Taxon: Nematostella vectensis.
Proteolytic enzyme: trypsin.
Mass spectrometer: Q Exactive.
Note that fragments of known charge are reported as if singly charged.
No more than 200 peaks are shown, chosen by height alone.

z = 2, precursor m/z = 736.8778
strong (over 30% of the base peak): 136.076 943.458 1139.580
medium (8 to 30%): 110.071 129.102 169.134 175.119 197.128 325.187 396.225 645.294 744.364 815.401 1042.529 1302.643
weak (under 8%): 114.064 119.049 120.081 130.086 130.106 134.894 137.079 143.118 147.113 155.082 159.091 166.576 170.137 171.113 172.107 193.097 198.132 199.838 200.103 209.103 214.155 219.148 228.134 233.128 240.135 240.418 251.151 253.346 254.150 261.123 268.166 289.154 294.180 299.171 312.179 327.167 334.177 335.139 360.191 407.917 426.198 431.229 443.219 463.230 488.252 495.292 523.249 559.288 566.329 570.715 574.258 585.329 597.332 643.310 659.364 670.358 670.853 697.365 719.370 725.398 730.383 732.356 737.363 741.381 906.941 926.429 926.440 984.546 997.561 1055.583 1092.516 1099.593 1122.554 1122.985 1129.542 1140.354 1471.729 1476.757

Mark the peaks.
H immonium: 110.071
Y immonium: 136.076
Y immonium M+1: 137.079
a2: 143.118
int PV-CO: 169.134
int PV-CO M+1: 170.137
b2: 171.113
int QA-CO: 172.107
y1: 175.119
int PV: 197.128
int PV M+1: 198.132
int QA: 200.103
int VQ: 228.134
int YP-CO: 233.128
int YP: 261.123
int VQA: 299.171
y2: 312.179
int PVQ: 325.187
b3: 334.177
int YPV: 360.191
int PVQA: 396.225
b4: 431.229
y3: 443.219
int YPVQ: 488.252
int PVQAV: 495.292
int PVQAVA: 566.329
y4: 574.258
y11-NH3++: 643.310
y5: 645.294
y6: 744.364
y7: 815.401
y8-NH3: 926.429
y8: 943.458
y9: 1042.529
y10-NH3: 1122.554
y10: 1139.580
y11: 1302.643

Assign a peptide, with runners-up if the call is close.
#1 GLYPVQAVAMMHR [99%]

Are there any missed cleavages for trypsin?
No.

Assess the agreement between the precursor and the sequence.
Calculated m/z: 736.8787; error: -1.2 ppm.